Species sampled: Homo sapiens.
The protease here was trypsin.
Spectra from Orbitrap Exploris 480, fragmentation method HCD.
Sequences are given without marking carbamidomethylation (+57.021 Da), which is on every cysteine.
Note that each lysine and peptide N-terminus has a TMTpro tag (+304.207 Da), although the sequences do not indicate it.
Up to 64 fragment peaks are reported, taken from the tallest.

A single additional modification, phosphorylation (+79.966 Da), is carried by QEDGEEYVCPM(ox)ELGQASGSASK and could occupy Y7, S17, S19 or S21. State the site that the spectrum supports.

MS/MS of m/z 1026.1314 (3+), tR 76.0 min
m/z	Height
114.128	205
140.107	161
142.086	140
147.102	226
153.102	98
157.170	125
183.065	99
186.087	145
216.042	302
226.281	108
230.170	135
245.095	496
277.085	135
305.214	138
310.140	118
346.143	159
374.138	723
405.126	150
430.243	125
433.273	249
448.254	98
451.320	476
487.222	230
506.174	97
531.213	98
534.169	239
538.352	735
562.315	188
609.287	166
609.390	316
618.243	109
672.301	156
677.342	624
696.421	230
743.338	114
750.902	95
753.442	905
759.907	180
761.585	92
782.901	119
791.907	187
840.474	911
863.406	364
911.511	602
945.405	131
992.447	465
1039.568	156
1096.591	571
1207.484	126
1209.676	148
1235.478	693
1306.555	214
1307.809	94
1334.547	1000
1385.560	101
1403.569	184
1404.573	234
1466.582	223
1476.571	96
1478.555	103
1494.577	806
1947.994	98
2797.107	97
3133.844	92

The signal assigned to y6 at 840.474, b8 at 1334.547 and b9 at 1494.577 is compatible with Y7 and not with S17. Supporting ion data: y5 at 753.442, y6 at 840.474 and b8 at 1334.547. Fit: Y7, not S19. y5 at 753.442, y6 at 840.474 and b8 at 1334.547 can be matched with the modification on Y7, but not with it on S21. The modification lies on Y7, hence QEDGEEY(ph)VCPM(ox)ELGQASGSASK.

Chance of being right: 0.99
Marked peaks: 186.09: int. GQ, 216.04: imm. Y(ph), 245.10: int. PM(ox), 277.09: int. M(ox)E, 305.21: tag ion, 374.14: int. PM(ox)E, 405.13: int. CPM(ox), 433.27: b1, 451.32: y1, 487.22: int. PM(ox)EL, 534.17: int. CPM(ox)E, 538.35: y2, 562.32: b2, 609.39: y3, 672.30: int. PM(ox)ELGQ, 677.34: b3, 696.42: y4, 753.44: y5, 759.91: y13-CH4SO^2+, 782.90: y13-H2O^2+, 791.91: y13^2+, 840.47: y6, 863.41: b5, 911.51: y7, 992.45: b6, 1039.57: y8, 1096.59: y9, 1207.48: a7, 1209.68: y10, 1235.48: b7, 1306.56: a8, 1334.55: b8, 1466.58: a9, 1476.57: b9-H2O, 1494.58: b9